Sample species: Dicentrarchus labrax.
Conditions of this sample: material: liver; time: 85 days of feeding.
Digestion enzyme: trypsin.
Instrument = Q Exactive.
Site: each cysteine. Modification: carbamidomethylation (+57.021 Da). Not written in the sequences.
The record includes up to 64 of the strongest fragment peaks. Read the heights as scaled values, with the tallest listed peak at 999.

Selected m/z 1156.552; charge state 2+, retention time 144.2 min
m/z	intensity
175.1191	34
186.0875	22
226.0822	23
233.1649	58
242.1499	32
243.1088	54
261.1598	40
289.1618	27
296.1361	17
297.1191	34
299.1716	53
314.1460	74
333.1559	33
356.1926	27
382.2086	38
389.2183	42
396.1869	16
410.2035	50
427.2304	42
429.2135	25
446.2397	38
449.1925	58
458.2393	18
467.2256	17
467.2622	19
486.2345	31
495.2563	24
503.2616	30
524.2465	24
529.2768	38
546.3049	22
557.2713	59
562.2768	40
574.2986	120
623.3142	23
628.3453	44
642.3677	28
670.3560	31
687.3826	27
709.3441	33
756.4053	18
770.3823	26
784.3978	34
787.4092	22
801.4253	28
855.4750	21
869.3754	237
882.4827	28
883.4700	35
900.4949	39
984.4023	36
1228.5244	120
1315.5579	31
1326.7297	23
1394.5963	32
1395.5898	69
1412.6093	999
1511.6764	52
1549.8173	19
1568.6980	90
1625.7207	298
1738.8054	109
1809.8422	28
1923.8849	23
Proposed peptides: {"FLQNALGGVPSPFDCFLCNR": "99%"}
Modified residues: only the fixed ones
Chemical formula: C103H154N28O29S2
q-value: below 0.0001
Protein match: Cystathionine gamma-lyase (cth, A0A8C4GTD9)
Location: 256-275
Species: Dicentrarchus labrax
Observed mass: 2311.089 Da
Residues the ladder does not order: F1-L2, P12-F13
Assigned peaks: 175.1191 y1 +R, 289.1618 y2 +N, 449.1925 y3 +C, 562.2768 y4 +L, 709.3441 y5 +F, 869.3754 y6 +C, 984.4023 y7 +D, 1228.5244 y9 +PF, 1315.5579 y10 +S, 1412.6093 y11 +P, 1511.6764 y12 +V, 1568.6980 y13 +G, 1625.7207 y14 +G, 1738.8054 y15 +L, 1809.8422 y16 +A, 1923.8849 y17 +N, 261.1598 b2 +FL, 389.2183 b3 +Q, 503.2616 b4 +N, 574.2986 b5 +A, 687.3826 b6 +L, 801.4253 b8 +GG, 900.4949 b9 +V, 1394.5963 y11-H2O, 1395.5898 y11-NH3, 486.2345 b4-NH3, 557.2713 b5-NH3, 670.3560 b6-NH3, 784.3978 b8-NH3, 882.4827 b9-H2O, 883.4700 b9-NH3, 233.1649 a2, 546.3049 a5, 186.0875 internal-NA, 242.1499 internal-LQ, 243.1088 internal-QN, 299.1716 internal-NAL, 314.1460 internal-QNA, 356.1926 internal-LQN, 427.2304 internal-LQNA, 429.2135 internal-PSPF